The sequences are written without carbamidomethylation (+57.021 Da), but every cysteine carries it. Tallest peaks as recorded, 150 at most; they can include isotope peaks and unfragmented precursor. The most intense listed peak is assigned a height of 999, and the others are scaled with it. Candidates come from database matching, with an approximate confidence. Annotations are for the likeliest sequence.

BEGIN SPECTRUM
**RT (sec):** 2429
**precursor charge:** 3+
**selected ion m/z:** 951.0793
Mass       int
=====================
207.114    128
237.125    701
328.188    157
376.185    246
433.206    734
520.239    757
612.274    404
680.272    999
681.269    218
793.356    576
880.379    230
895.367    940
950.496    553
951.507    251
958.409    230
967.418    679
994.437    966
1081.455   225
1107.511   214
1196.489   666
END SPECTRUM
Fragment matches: 680.272: y7, 994.437: b9, 895.367: b8, 520.239: y6, 433.206: y5, 237.125: a2, 967.418: y10, 1196.489: y12, 793.356: y8, 376.185: y4, 880.379: y9, 1081.455: y11, 1107.511: b10, 328.188: int. VLD
Best candidate: TYSGHGYEVLDAAGSFDNSSLCSGGGDK - 90%
Molecular formula: C119H175N33O47S
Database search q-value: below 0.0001
Protein: WD repeat domain-containing protein 83 (WDR83, Q9BRX9)
Residues: 62-89
Observed mass: 2850.216 Da

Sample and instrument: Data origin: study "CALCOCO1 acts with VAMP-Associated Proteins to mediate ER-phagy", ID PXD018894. Origin (species): Homo sapiens. Experimental condition: strain: Flp-In T-REx HEK293; material: cell lysate; genotype: stable expression of EGFP-CALCOCO1; treatment: bait: EGFP-CALCOCO1; extract: GFP immunoprecipitate. Digested with trypsin. Peptides were fragmented with HCD and the spectra were recorded on Q Exactive.